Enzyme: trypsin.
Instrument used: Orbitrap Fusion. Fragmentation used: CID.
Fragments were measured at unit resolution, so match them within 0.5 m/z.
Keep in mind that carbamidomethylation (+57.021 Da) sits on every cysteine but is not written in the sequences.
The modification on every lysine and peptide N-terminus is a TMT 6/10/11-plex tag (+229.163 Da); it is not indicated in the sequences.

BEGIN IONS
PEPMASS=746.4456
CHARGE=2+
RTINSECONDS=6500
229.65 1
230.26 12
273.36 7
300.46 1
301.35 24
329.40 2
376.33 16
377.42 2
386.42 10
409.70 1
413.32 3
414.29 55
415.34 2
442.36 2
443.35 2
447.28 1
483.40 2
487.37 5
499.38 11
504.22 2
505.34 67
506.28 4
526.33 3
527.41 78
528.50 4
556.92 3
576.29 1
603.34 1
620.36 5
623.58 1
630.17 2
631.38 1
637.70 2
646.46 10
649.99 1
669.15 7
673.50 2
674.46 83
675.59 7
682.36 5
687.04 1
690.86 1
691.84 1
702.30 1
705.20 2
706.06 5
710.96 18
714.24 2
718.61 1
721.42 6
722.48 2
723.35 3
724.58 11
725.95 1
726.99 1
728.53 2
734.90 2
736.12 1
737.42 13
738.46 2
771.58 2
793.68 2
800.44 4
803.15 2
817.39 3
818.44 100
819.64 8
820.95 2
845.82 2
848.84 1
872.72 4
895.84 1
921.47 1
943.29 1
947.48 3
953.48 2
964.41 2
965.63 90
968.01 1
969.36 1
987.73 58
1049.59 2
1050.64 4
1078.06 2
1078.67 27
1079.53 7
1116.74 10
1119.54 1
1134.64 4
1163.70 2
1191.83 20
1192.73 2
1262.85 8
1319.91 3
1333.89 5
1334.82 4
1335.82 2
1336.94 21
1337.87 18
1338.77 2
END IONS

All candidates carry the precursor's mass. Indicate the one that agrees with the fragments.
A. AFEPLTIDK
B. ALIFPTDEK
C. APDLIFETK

Chosen: B (ALIFPTDEK).

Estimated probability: 0.99
Interpreted peaks:
y5+	818.44
y6+	965.63
b4+	674.46
b3+	527.41
y2+	505.34
b7+	987.73
b2+	414.29
y7+	1078.67
b1+	301.35
y8+	1191.83
y1+	376.33
p-H2O++	737.42
a3+	499.38
a4+	646.46
b8+	1116.74
a2+	386.42
y5+ 13C	819.64
y7+ 13C	1079.53
a1+	273.36
b4+ 13C	675.59
y4+	721.42
y3+	620.36
y2-H2O+	487.37
y2+ 13C	506.28
b3+ 13C	528.50
b6+	872.72
y5-H2O+	800.44
y6-H2O+	947.48
b2+ 13C	415.34
y4+ 13C	722.48
y1+ 13C	377.42
y8+ 13C	1192.73